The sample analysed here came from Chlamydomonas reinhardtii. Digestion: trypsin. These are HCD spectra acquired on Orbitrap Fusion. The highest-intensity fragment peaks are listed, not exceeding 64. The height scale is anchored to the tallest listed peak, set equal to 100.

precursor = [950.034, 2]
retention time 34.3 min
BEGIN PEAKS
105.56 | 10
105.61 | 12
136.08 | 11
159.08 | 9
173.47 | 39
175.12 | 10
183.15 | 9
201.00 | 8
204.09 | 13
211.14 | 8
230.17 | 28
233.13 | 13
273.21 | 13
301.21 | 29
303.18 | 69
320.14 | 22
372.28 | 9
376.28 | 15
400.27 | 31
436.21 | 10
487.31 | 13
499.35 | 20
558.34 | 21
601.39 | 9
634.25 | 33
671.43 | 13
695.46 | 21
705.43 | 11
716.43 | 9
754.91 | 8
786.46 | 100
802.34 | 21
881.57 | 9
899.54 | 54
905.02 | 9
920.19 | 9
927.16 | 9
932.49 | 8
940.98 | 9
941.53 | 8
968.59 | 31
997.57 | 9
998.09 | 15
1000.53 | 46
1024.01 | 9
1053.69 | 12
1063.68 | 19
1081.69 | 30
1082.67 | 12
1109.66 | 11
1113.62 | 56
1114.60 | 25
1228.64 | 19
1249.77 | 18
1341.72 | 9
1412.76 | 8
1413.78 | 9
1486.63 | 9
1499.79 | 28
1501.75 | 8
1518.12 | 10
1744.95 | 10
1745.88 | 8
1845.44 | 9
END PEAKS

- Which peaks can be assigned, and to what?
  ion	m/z
internal SA	159.08
y1	175.12
internal IP-CO	183.15
internal IP	211.14
cleaved tag	230.17
a1	273.21
b1	301.21
y2	303.18
a2	372.28
b2	400.27
b3	487.31
b4	558.34
b5	671.43
b6	786.46
b7	899.54
precursor-NH3^2+	941.53
y8	1000.53
a9	1081.69
b9	1109.66
y9	1113.62
y10	1228.64
y11	1341.72
y12	1412.76
y13	1499.79

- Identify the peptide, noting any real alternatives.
  #1 [TMT6plex]-AVSALDIPILVC[Carbamidomethyl]DQR (confident, 99%)

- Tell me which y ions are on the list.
  y1, y2, y8, y9, y10, y11, y12 and y13.